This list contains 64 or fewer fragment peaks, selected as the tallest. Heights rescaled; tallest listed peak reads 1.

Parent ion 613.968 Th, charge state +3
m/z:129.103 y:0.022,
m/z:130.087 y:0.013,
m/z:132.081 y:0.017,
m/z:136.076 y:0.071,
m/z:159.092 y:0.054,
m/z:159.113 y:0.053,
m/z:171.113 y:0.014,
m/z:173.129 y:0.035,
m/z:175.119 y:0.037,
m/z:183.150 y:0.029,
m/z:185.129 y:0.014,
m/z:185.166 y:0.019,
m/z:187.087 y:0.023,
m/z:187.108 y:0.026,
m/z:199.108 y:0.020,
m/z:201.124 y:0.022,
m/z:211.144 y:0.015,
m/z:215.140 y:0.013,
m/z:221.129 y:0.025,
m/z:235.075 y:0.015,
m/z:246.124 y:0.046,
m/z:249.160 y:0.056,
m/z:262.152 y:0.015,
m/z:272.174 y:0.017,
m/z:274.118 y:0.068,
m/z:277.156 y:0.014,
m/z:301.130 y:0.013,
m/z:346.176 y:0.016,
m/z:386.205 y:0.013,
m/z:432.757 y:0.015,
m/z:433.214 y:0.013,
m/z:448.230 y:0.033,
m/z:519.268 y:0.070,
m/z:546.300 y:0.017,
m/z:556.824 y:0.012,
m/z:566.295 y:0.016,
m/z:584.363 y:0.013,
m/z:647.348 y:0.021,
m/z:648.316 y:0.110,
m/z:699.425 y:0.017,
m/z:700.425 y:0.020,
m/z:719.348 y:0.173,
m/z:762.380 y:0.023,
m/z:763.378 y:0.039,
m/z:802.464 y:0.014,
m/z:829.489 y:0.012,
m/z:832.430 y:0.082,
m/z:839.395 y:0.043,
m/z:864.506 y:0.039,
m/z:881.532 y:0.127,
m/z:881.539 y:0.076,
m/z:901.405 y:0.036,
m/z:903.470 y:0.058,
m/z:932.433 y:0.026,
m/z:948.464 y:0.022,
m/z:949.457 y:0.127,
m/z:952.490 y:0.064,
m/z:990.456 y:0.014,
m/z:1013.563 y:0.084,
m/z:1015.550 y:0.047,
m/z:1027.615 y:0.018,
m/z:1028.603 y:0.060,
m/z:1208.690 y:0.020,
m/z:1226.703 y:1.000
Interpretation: SVSM[Oxidation]LSNTTAIAEAWSR (confidence 0.99)
Calculated monoisotopic mass: 1838.8833 Da; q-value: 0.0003; Taxon: Sordaria macrospora; Residues the ladder does not order: S1-V2, S3-T9
Explained peaks: 719.35 [y6], 648.32 [y5], 832.43 [y7], 519.27 [y4], 903.47 [y8], 159.09 [imm W], 159.11 [a2], 175.12 [y1], 448.23 [y3], 187.11 [b2], 262.15 [y2], 990.46 [b10-H2O]

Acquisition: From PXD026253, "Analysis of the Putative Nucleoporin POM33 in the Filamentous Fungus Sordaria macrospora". Sample origin: Sordaria macrospora. The sample: material: mycelium; medium: biomalt maize medium (BMM), liquid; time: 3 days growth; extract: anti-TagRFP-T pulldown, in-gel tryptic digest. The proteins were cleaved with trypsin. Run on Q Exactive HF. Charge deconvolution was applied to those fragments whose charge was readable.